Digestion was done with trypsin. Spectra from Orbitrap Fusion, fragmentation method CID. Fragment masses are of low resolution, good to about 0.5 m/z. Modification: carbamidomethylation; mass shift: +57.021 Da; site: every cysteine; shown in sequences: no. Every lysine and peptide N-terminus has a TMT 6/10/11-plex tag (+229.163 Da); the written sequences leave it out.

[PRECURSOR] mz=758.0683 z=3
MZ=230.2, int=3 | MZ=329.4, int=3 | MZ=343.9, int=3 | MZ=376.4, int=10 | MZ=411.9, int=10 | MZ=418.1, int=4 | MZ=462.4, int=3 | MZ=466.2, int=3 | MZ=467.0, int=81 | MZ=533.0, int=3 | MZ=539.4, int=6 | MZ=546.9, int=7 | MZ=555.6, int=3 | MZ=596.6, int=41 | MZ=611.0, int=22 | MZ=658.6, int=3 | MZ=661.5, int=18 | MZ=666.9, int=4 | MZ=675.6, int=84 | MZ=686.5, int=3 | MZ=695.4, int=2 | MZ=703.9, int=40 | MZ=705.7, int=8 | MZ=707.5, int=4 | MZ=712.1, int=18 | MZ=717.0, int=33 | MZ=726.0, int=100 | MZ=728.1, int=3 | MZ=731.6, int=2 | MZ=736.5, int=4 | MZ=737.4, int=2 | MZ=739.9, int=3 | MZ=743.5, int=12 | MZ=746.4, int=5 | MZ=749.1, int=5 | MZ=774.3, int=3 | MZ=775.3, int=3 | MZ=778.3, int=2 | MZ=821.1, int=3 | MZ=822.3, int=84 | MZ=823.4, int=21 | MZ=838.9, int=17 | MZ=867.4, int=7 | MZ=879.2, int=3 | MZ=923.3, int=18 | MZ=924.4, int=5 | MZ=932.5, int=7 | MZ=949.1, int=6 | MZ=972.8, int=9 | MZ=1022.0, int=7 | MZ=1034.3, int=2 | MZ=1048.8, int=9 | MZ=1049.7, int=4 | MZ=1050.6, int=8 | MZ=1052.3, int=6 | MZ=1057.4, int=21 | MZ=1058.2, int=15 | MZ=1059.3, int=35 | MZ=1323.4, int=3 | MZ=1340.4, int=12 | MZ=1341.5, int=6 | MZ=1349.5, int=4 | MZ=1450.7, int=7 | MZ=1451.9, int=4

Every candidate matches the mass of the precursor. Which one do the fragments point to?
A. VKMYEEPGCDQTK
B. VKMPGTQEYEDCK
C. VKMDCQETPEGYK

Candidate C.

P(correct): 99%
Peak annotations: 376.4: y(1)+ | 411.9: y(5)++ | 462.4: y(6)++ | 467.0: b(4)++ | 539.4: y(2)+ | 611.0: b(6)++ | 675.6: b(7)++ | 686.5: b(2)+ | 717.0: b(8)-H2O++ | 726.0: b(8)++ | 774.3: b(9)++ | 822.3: y(5)+ | 823.4: y(5)+ isotope | 838.9: b(10)++ | 867.4: b(11)++ | 923.3: y(6)+ | 924.4: y(6)+ isotope | 932.5: b(4)+ | 949.1: b(12)++ | 972.8: y(12)++ | 1052.3: y(7)+ | 1340.4: y(9)+ | 1341.5: y(9)+ isotope | 1349.5: b(7)+ | 1450.7: b(8)+ | 1451.9: b(8)+ isotope